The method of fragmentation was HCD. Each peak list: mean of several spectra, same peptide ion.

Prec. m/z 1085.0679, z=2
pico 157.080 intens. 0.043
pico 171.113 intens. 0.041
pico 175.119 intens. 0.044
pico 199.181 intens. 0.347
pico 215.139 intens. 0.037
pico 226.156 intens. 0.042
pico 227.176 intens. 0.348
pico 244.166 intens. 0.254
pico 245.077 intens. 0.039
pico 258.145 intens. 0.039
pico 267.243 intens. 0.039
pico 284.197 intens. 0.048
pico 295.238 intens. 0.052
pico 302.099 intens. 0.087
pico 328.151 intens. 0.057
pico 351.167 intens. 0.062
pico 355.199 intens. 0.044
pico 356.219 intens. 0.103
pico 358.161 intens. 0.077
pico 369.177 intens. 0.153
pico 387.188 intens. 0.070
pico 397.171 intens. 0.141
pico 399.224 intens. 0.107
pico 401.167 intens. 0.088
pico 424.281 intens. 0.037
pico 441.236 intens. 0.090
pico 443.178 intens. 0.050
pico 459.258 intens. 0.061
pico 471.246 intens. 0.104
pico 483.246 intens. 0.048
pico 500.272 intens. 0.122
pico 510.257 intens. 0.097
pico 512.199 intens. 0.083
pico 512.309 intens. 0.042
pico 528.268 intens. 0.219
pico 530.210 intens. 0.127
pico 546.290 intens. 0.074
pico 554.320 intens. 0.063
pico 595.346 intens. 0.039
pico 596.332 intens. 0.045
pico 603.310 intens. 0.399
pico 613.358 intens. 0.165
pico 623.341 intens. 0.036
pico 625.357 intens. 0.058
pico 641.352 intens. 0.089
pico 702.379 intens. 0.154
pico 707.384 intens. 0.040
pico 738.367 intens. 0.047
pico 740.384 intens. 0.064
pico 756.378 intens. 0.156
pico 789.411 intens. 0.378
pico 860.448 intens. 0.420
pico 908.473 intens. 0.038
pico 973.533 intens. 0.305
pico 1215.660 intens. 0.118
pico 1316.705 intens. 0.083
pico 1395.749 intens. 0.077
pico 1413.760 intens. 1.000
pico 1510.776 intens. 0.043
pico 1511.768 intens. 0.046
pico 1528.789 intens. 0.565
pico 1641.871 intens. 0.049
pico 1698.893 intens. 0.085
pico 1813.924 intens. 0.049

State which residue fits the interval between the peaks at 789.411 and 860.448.
The residue matching the gap of 71.037 is alanine (A), residue mass 71.037.

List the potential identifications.
1. LLEDGIDPTELLASVGSSQPK | almost certain, 99%

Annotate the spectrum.
171.113 (int(GI)) | 199.181 (a2) | 226.156 (y2-H2O) | 227.176 (b2) | 244.166 (y2) | 245.077 (int(ED)) | 258.145 (int(ASV)) | 302.099 (int(EDG)) | 328.151 (int(PTE)) | 355.199 (y3-NH3) | 356.219 (b3) | 358.161 (int(LED)) | 401.167 (int(DGID)) | 441.236 (int(PTEL)) | 443.178 (int(DPTE)) | 459.258 (y4) | 471.246 (b4) | 500.272 (a5) | 510.257 (b5-H2O) | 528.268 (b5) | 546.290 (y5) | 554.320 (int(PTELL)) | 603.310 (y6) | 613.358 (a6) | 623.341 (b6-H2O) | 625.357 (int(PTELLA)) | 641.352 (b6) | 702.379 (y7) | 707.384 (y14²⁺) | 738.367 (b7-H2O) | 756.378 (b7) | 789.411 (y8) | 860.448 (y9) | 973.533 (y10) | 1215.660 (y12) | 1316.705 (y13) | 1395.749 (y14-H2O) | 1413.760 (y14) | 1510.776 (y15-H2O) | 1511.768 (y15-NH3) | 1528.789 (y15) | 1641.871 (y16) | 1698.893 (y17) | 1813.924 (y18)

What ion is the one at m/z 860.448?
m/z: 860.448 | Ion: y9 | Description: the last 9 residues (ASVGSSQPK), charge 1+

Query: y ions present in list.
y2, y4, y5, y6, y7, y8, y9, y10, y12, y13, y14, y15, y16, y17 and y18.

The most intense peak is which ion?
m/z 1413.760: y14, the last 14 residues (PTELLASVGSSQPK), charge 1+.